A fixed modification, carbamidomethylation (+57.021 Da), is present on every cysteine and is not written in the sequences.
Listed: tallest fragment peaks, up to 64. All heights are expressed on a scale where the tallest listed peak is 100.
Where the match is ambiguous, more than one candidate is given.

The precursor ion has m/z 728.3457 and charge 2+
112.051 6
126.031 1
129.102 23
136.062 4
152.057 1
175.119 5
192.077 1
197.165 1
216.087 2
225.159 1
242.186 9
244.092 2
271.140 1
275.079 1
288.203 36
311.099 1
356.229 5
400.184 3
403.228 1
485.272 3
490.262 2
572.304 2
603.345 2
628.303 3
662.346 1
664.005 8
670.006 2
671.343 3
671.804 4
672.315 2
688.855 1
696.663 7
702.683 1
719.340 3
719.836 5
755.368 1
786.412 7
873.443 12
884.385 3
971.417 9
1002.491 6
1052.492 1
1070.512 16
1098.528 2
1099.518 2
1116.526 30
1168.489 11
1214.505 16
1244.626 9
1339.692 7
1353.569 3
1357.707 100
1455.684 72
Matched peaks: y1 +R (175.12), y2 +I (288.20), y3 +D (403.23), y4 +S (490.26), y5 +L (603.35), y8 +GGS(+79.97) (884.39), y9 +S (971.42), y11 +NE (1214.51), y12++ +K (671.80), b2 +LK (242.19), b3 +N (356.23), b4 +E (485.27), b5 +S (572.30), b11 (1168.49), y8-H3PO4 (786.41), y9-H3PO4 (873.44), y10-H3PO4 (1002.49), y11-H3PO4 (1116.53), y12-H3PO4 (1244.63), b2-NH3 (225.16), b8-H3PO4 (755.37), b11-H3PO4 (1070.51), prec-H2O++ (719.34), prec-NH3++ (719.84), prec (1455.68), internal NE (244.09)
Best match: LKNESGGS(+79.97)LSDIR (confidence 99%)
Formula: C56H99N18O25P
Error: +0.1 ppm
Share of listed intensity explained: 59%
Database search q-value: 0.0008
Source protein: ENTH domain-containing protein (A0A913X6F6)
Protein's organism: Exaiptasia diaphana

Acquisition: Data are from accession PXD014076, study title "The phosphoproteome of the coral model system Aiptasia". In terms of species, the sample is from Exaiptasia diaphana. Experimental condition: material: whole anemones; extract: TiO2 phosphopeptide enrichment after high pH fractionation. enzyme=trypsin. Processing: isotope clusters collapsed and converted to charge 1; other peaks left as measured.